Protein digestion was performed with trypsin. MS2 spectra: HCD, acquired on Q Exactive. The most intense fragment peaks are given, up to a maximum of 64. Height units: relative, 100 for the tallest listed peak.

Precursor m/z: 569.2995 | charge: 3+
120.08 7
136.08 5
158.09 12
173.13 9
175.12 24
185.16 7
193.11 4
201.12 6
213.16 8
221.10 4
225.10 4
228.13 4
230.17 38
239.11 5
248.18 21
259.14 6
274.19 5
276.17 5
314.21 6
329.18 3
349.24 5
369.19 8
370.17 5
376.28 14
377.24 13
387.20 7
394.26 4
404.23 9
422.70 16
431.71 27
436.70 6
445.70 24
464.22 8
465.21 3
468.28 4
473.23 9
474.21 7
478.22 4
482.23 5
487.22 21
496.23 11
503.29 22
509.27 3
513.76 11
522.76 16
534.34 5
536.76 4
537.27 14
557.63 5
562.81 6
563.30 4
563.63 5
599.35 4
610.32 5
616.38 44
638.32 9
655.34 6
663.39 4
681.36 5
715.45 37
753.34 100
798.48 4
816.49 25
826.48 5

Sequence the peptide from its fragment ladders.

Taking the precursor at m/z 569.2995 with its charge of 3+, we get a neutral mass of 1704.877 Da.

The y series is read from the C-terminus and starts from water plus a proton (19.018):
y1 175.12: +156.10 = R
y2 276.17: +101.05 = T
y3 404.23: +128.06 = Q
y4 503.29: +99.06 = V
y5 616.38: +113.09 = L/I
y6 715.45: +99.07 = V
y7 816.49: +101.04 = T
Intact peptide (MH+) less the final y ion: 889.39 = unidentified residues

b series (read from the N-terminus; start 1.007, a proton):
b1 377.24: +376.23 = F with the terminal +229.16
b2 537.27: +160.03 = C(+57.02)
b3 638.32: +101.05 = T
b4 753.34: +115.02 = D

Between the cleavages of b 753.34 and y 816.49, by the precursor mass: 137.06 = H

Match = (+229.16)-FC(+57.02)TDHTVLVQTR, mass (calc.) = 1704.882 Da. The ladders do not distinguish L from I.

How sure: almost certain, 99%
Peak labels:
- 120.08: imm(F)
- 158.09: y1-NH3
- 173.13: internal-TV-CO
- 175.12: y1
- 185.16: internal-VL-CO
- 201.12: internal-TV
- 213.16: internal-VL
- 221.10: internal-HT-H2O
- 228.13: internal-VQ
- 230.17: whole tag
- 239.11: internal-HT
- 259.14: y2-NH3
- 276.17: y2
- 314.21: internal-TVL
- 329.18: internal-VQT
- 349.24: a1
- 377.24: b1
- 387.20: y3-NH3
- 404.23: y3
- 436.70: b5-H2O++
- 445.70: b5++
- 468.28: y8-H2O++
- 487.22: b6-H2O++
- 496.23: b6++
- 503.29: y4
- 509.27: a2
- 536.76: b7-H2O++
- 537.27: b2
- 563.30: prec-H2O+++
- 563.63: prec-NH3+++
- 599.35: y5-NH3
- 610.32: a3
- 616.38: y5
- 638.32: b3
- 715.45: y6
- 753.34: b4
- 798.48: y7-H2O
- 816.49: y7